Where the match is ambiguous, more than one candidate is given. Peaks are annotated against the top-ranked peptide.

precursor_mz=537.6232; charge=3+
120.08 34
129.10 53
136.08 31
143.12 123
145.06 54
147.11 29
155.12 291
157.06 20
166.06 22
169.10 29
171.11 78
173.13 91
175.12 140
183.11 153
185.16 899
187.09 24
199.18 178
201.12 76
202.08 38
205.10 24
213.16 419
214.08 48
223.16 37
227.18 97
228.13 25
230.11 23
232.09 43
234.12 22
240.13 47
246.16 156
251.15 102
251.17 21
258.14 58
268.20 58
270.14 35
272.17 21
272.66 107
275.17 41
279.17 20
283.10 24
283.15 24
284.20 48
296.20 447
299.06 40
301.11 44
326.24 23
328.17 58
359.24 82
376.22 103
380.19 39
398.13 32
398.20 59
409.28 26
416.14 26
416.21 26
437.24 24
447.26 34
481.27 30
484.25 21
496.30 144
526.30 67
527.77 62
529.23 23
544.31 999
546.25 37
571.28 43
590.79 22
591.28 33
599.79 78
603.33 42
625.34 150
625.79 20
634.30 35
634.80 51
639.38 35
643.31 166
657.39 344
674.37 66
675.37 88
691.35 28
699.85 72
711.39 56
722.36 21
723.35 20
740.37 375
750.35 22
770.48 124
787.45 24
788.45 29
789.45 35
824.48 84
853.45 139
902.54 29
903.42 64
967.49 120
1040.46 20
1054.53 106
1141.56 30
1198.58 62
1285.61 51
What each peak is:
| m/z | ion |
|---|---|
| 175.12 | y(1) |
| 246.16 | y(2) |
| 359.24 | y(3) |
| 496.30 | y(4) |
| 625.34 | y(5) |
| 740.37 | y(6) |
| 853.45 | y(7) |
| 967.49 | y(8) |
| 484.25 | y(8)^2 |
| 1054.53 | y(9) |
| 527.77 | y(9)^2 |
| 1141.56 | y(10) |
| 571.28 | y(10)^2 |
| 1198.58 | y(11) |
| 599.79 | y(11)^2 |
| 1285.61 | y(12) |
| 643.31 | y(12)^2 |
| 699.85 | y(13)^2 |
| 213.16 | b(2) |
| 326.24 | b(3) |
| 722.36 | y(6)-H2O |
| 723.35 | y(6)-NH3 |
| 590.79 | y(11)-H2O^2 |
| 591.28 | y(11)-NH3^2 |
| 634.30 | y(12)-H2O^2 |
| 634.80 | y(12)-NH3^2 |
| 185.16 | a(2) |
| 214.08 | int(SGS-H2O) |
| 232.09 | int(SGS) |
| 240.13 | int(LSG-H2O) |
| 258.14 | int(LSG) |
| 380.19 | int(EHI) |
Rank 1: VILSGSSNIDEHIAR - near certain, 99%
Modified residues: none
Chemical formula: C68H115N21O24
Precursor mass error: +3.3 ppm
Source protein: Type IV pilus assembly protein PilM (Cthe_0656, A3DD62)
Neutral mass: 1609.848 Da
Order taken from the database: V1-I2

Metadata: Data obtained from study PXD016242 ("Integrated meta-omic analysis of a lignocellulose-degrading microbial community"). Conditions of this sample: organism: SEM1b microbial consortium (Ruminiclostridium thermocellum, Coprothermobacter proteolyticus, Methanothermobacter thermautotrophicus and others); material: cells from culture; medium: spruce cellulose medium; time: 23 h. Enzymatic digestion was performed using trypsin. MS instrument: Q Exactive | fragmentation: HCD.